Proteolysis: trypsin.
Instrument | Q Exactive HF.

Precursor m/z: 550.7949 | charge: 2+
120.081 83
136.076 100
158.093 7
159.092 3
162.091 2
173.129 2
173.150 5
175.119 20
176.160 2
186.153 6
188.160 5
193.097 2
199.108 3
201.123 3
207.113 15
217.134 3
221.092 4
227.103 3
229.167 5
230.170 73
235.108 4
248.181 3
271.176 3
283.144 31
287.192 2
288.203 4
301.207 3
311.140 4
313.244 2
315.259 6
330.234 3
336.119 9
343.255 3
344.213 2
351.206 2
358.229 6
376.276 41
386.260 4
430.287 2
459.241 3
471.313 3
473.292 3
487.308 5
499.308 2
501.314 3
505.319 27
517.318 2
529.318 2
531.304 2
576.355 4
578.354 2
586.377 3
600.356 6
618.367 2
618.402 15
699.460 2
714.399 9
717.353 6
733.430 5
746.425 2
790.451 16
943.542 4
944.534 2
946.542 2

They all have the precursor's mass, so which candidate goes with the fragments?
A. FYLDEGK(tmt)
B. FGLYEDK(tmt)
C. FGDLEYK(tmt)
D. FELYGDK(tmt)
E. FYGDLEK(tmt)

E, sequence FYGDLEK(tmt).

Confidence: high
Annotation: 120.081 = Imm-F, 136.076 = Imm-Y, 193.097 = int(YG-CO), 221.092 = int(YG), 230.170 = whole tag, 283.144 = a2, 311.140 = b2, 336.119 = int(YGD), 376.276 = y1, 487.308 = y2-H2O, 505.319 = y2, 618.402 = y3, 733.430 = y4, 790.451 = y5